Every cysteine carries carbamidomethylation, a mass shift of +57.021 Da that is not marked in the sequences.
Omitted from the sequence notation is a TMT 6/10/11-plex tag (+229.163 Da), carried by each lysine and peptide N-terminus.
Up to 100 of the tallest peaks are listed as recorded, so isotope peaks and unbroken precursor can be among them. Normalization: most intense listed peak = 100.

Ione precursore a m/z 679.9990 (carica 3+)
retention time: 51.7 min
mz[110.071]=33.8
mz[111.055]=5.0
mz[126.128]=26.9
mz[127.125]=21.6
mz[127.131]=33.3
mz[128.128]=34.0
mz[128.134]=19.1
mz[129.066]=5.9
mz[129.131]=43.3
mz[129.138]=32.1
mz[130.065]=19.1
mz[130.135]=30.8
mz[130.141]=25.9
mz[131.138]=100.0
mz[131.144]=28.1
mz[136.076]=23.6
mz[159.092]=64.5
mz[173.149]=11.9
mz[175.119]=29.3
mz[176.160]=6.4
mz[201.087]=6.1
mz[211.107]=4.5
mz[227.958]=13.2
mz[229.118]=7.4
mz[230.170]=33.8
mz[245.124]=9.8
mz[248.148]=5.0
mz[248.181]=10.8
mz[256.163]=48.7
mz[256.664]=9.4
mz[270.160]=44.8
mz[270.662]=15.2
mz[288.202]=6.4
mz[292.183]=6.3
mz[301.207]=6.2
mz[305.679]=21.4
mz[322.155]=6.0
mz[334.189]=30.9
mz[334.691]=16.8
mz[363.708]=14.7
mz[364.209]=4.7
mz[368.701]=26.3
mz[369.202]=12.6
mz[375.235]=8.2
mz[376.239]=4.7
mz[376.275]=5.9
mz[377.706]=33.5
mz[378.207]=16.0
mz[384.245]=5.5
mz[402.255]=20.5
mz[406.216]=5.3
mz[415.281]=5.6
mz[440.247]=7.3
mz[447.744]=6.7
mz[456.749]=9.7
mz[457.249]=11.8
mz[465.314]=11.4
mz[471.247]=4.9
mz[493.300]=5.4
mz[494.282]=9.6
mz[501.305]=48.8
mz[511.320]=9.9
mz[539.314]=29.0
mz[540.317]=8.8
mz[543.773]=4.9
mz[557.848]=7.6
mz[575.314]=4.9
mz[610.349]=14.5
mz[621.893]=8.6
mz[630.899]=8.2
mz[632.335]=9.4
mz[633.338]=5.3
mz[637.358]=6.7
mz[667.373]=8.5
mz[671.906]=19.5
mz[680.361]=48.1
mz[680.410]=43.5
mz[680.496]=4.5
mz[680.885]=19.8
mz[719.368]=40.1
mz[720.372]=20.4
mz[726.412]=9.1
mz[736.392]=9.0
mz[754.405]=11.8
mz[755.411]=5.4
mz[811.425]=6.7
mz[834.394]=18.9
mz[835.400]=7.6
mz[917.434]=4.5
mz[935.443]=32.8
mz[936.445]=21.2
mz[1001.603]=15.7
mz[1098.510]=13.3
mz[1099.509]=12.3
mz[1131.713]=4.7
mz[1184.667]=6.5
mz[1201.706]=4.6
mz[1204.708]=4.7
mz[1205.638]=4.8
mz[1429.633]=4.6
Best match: ATHAGSWYTDSGAELSR (secure, 99%)
Modified residues: only the fixed ones; Formula: C85[13C]4H133N24[15N]O30; Calculated mass: 2036.9755 Da; Error: -0.1 ppm; Explained intensity: 68%; Bonds covered: 14 of 16; Source protein: Protein MEMO1 (dMEMO, Q9VG04); Location: 6-22; Order not shown by the fragments: A13-E14, L15-S16
Peak assignments:
* 110.071 = immonium H
* 126.128 = reporter ion
* 127.125 = reporter ion
* 127.131 = reporter ion
* 128.128 = reporter ion
* 128.134 = reporter ion
* 129.066 = int(AG)
* 129.131 = reporter ion
* 129.138 = reporter ion
* 130.135 = reporter ion
* 130.141 = reporter ion
* 131.138 = reporter ion
* 131.144 = reporter ion
* 136.076 = immonium Y
* 159.092 = immonium W
* 175.119 = y1
* 201.087 = int(AE)
* 230.170 = whole tag
* 245.124 = y2-NH3
* 270.160 = b3++
* 270.662 = b3++ isotope
* 301.207 = b1
* 305.679 = b4++
* 334.189 = b5++
* 334.691 = b5++ isotope
* 368.701 = b6-H2O++
* 369.202 = b6-H2O++ isotope
* 375.235 = y3
* 377.706 = b6++
* 378.207 = b6++ isotope
* 384.245 = b2-H2O
* 402.255 = b2
* 511.320 = a3
* 539.314 = b3
* 540.317 = b3 isotope
* 575.314 = y5
* 610.349 = b4
* 632.335 = y6
* 633.338 = y6 isotope
* 667.373 = b5
* 719.368 = y7
* 720.372 = y7 isotope
* 726.412 = a6
* 736.392 = b6-H2O
* 754.405 = b6
* 755.411 = b6 isotope
* 834.394 = y8
* 835.400 = y8 isotope
* 917.434 = y9-H2O
* 935.443 = y9
* 936.445 = y9 isotope
* 1098.510 = y10
* 1099.509 = y10 isotope

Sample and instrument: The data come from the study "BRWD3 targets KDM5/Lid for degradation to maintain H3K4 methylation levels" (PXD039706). The biological material was derived from Drosophila melanogaster. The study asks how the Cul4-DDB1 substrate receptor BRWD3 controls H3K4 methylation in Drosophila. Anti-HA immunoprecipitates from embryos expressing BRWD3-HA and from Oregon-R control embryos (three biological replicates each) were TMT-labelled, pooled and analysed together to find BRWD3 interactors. Experimental condition: material: embryos; time: 18-24 h after egg laying; extract: anti-HA immunoprecipitation; mixed conditions: BRWD3-HA IP and Oregon-R control IP, 3 replicates each. Protein cleavage by trypsin. Setup: Orbitrap Fusion, HCD.